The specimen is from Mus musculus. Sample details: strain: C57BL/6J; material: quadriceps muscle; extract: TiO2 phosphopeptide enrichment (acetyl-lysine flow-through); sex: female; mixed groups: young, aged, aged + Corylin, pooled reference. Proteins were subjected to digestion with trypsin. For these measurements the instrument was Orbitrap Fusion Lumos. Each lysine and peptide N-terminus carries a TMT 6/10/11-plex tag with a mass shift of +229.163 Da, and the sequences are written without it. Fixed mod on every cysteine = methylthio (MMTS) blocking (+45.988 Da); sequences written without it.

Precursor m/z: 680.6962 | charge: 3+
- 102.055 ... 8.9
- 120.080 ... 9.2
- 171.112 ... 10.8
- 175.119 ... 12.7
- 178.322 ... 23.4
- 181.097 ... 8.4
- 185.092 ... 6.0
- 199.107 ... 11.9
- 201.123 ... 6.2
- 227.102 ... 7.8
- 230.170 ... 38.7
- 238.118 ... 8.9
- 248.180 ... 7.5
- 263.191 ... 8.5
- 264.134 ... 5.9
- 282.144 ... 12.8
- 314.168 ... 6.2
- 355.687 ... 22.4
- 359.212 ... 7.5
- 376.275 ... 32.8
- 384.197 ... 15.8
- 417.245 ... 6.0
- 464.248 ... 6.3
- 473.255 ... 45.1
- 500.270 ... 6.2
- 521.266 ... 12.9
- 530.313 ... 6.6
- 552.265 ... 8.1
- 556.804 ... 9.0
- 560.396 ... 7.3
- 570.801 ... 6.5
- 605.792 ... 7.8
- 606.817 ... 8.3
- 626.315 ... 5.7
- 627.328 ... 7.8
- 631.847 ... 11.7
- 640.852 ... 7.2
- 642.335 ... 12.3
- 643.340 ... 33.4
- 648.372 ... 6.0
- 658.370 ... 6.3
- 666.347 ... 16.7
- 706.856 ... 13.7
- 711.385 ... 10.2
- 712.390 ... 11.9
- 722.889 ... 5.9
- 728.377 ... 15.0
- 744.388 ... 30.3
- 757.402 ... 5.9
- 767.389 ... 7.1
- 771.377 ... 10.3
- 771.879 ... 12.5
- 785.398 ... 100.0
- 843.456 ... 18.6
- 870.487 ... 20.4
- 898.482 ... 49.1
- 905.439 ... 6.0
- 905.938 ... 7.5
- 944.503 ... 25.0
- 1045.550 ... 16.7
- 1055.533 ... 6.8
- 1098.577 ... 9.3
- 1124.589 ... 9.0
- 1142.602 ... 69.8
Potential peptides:
1. ENPGTGIPTTVTPEIER (almost certain)
Modified residues: only the fixed ones
Calculated monoisotopic mass: 2039.0738 Da
Explained intensity: 60%
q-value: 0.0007
Source protein: Nebulin (Neb, A0A571BF58)
Protein positions: 6977-6993
Order taken from the database: P3-G4, P13-E14, I15-E16
Annotation:
y1 175.119
y3 417.245
y5 643.340
y6 744.388
y7 843.456
y8 944.503
y9 1045.550
y10 1142.602
b1 359.212
b2 473.255
b4 627.328
b5 728.377
b6 785.398
b7 898.482
y5-NH3 626.315
y10-H2O 1124.589
b6-H2O 767.389
a6 757.402
a7 870.487
internal-GI 171.112
internal-PT-H2O 181.097
internal-PT 199.107
internal-TV 201.123
internal-PE 227.102
internal-PTTVT 500.270
imm E 102.055
whole tag 230.170